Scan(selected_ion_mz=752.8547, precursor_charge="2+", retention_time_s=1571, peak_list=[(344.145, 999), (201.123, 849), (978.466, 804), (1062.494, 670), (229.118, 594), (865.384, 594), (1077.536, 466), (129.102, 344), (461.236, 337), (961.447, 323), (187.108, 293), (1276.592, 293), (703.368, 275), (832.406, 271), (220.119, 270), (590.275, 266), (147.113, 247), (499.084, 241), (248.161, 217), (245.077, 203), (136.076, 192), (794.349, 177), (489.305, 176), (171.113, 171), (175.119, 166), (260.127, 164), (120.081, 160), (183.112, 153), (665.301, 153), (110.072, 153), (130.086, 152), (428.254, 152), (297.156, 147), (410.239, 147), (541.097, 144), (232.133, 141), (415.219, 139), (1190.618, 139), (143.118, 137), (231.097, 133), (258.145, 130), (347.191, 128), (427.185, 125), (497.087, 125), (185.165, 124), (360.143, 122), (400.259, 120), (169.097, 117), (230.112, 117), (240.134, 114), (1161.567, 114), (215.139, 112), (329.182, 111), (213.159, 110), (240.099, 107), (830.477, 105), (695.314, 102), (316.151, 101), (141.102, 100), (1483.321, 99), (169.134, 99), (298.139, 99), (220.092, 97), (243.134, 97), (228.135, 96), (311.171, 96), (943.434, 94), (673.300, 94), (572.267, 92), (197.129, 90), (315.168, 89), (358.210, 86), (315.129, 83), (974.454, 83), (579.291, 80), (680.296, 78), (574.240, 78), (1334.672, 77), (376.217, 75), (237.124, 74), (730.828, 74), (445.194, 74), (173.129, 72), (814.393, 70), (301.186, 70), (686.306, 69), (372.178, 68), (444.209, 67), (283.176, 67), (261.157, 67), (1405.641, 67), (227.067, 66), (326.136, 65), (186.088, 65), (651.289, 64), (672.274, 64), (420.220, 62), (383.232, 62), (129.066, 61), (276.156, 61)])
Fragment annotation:
147.113	y1 +K
276.156	y2 +E
347.191	y3 +A
461.236	y4 +N
590.275	y5 +E
703.368	y6 +L
832.406	y7 +E
961.447	y8 +E
1062.494	y9 +T
1161.567	y10 +V
1276.592	y11 +D
1405.641	y12 +E
229.118	b2 +VE
344.145	b3 +D
673.300	b6 +VTE
129.102	y1-H2O
130.086	y1-NH3
258.145	y2-H2O
329.182	y3-H2O
444.209	y4-NH3
572.267	y5-H2O
814.393	y7-H2O
943.434	y8-H2O
326.136	b3-H2O
201.123	a2
316.151	a3
315.129	internal-ENA
360.143	internal-TEE
372.178	internal-EEL
445.194	internal-EDVT
First choice: VEDVTEELENAEK (high)
Molecular formula: C62H101N15O28 | Calculated mass: 1503.6940 Da | Precursor error: +0.5 ppm | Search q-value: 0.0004 | Source protein: Heat shock protein 90 (PF3D7_0708400, Q8IC05) | Position in protein: 277-289

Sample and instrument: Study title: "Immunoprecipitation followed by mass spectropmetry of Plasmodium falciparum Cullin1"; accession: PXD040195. The sample analysed here came from Plasmodium falciparum 3D7. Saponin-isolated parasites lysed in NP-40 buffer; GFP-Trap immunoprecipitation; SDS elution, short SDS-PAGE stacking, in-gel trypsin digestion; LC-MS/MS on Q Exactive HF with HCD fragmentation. Proteins were proteolysed with trypsin. Spectra were recorded on Q Exactive HF using HCD fragmentation.